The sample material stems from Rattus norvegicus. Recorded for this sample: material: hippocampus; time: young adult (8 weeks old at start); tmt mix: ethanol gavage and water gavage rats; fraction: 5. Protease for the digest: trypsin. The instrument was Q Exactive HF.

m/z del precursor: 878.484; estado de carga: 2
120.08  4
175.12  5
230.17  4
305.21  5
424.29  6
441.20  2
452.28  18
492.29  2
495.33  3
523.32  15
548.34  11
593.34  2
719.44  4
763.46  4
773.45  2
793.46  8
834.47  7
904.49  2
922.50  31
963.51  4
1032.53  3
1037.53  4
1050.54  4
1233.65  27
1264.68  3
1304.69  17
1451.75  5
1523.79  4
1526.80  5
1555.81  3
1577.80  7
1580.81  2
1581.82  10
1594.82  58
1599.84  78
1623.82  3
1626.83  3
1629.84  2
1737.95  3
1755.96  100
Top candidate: [TMTpro]-FAPVDESITFIGR [very high, 99%]
Modified residues: a TMTpro tag on the N-terminus
Formula: C75[13C]7H127N17[15N]2O23
Intensity explained: 58%
Order not shown by the fragments: P3-V4, F10-G12
Assignments:
120.08  4 <imm F>
175.12  5 <y1>
230.17  4 <unknown>
305.21  5 <intact tag>
424.29  6 <a1>
441.20  2 <internal PVDE>
452.28  18 <b1>
492.29  2 <y4>
495.33  3 <a2>
523.32  15 <b2>
548.34  11 <unknown>
593.34  2 <y5>
719.44  4 <b4>
763.46  4 <unknown>
773.45  2 <unknown>
793.46  8 <y7>
834.47  7 <b5>
904.49  2 <y8-18>
922.50  31 <y8>
963.51  4 <b6>
1032.53  3 <b7-18>
1037.53  4 <y9>
1050.54  4 <b7>
1233.65  27 <y11>
1264.68  3 <b9>
1304.69  17 <y12>
1451.75  5 <unknown>
1523.79  4 <unknown>
1526.80  5 <unknown>
1555.81  3 <unknown>
1577.80  7 <unknown>
1580.81  2 <unknown>
1581.82  10 <unknown>
1594.82  58 <unknown>
1599.84  78 <unknown>
1623.82  3 <unknown>
1626.83  3 <unknown>
1629.84  2 <unknown>
1737.95  3 <unknown>
1755.96  100 <precursor>